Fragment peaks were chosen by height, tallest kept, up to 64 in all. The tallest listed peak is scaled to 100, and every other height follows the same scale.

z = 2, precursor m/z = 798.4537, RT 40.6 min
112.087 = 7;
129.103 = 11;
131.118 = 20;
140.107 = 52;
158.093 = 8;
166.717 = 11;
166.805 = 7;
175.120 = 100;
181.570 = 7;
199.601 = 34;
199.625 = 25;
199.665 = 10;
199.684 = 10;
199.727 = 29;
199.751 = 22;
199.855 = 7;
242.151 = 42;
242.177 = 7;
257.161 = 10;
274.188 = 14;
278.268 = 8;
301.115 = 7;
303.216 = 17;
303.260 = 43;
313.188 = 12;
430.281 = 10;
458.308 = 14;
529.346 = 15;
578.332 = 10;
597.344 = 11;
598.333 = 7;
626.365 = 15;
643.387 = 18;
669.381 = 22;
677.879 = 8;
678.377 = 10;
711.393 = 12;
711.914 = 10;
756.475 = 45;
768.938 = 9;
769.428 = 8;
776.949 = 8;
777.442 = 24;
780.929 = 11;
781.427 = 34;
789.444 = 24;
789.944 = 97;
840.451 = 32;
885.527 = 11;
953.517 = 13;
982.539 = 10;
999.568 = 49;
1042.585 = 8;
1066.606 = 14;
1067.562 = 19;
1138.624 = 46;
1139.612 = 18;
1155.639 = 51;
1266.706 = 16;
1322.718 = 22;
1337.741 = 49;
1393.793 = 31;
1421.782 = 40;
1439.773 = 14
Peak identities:
- y1, 175.120
- y2, 274.188
- y3, 458.308
- y4, 529.346
- y5, 643.387
- y6, 756.475
- y7, 885.527
- y8, 999.568
- y9, 1155.639
- y9++, 578.332
- y11++, 677.879
- b2, 242.151
- b3, 313.188
- b5, 597.344
- b6, 711.393
- b8, 953.517
- b9, 1067.562
- b11, 1322.718
- b12, 1421.782
- y1-NH3, 158.093
- y2-NH3, 257.161
- y5-NH3, 626.365
- y8-NH3, 982.539
- y9-NH3, 1138.624
- y10-NH3, 1266.706
- y11-NH3, 1337.741
- y11-NH3++, 669.381
- a12, 1393.793
- prec-H2O++, 789.444
- prec-NH3++, 789.944
- immonium R-NH3, 112.087
- y11++ iso1, 678.377
Rank 1: LQAQRNELNAK[Propionyl]VR [probable]
Mods: propionylation on K11
Elemental formula: C67H118N24O21
Theoretical neutral mass: 1594.8903 Da
Error: +1.6 ppm
Backbone bonds with an ion: 11 of 12
Protein: 26S proteasome regulatory subunit 8 (PSMC5, P62195)
Position in protein: 45-57
Taxon: Homo sapiens
Residues whose order the peaks leave open: L1-Q2

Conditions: Organism of origin: Homo sapiens. Sample details: strain: U2OS; material: cells (histone gel bands from total extract). Proteins were digested with trypsin. Instrument: Q Exactive HF, HCD.